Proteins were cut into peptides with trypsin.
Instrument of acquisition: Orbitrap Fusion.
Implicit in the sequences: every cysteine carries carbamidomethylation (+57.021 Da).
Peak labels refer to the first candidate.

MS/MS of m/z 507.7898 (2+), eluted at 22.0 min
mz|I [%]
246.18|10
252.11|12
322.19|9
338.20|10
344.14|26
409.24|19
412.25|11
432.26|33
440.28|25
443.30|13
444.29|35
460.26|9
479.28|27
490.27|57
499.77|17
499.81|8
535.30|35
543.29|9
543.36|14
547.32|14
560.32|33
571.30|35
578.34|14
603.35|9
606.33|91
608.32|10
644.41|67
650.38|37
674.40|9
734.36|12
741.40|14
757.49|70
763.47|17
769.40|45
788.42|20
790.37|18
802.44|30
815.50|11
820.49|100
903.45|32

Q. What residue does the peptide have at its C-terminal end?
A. Lysine, K.

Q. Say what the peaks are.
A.
  246.18 y2
  409.24 y3
  650.38 y6
  763.47 y7
  820.49 y8
  479.28 y9²⁺
  252.11 b3
  535.30 b6
  606.33 b7
  769.40 b8
  578.34 a7
  741.40 a8

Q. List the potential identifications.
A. GHGLGLAYVK
P(correct): 99%

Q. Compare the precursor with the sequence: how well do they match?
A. The m/z calculates to 507.7902, so the error is -0.8 ppm.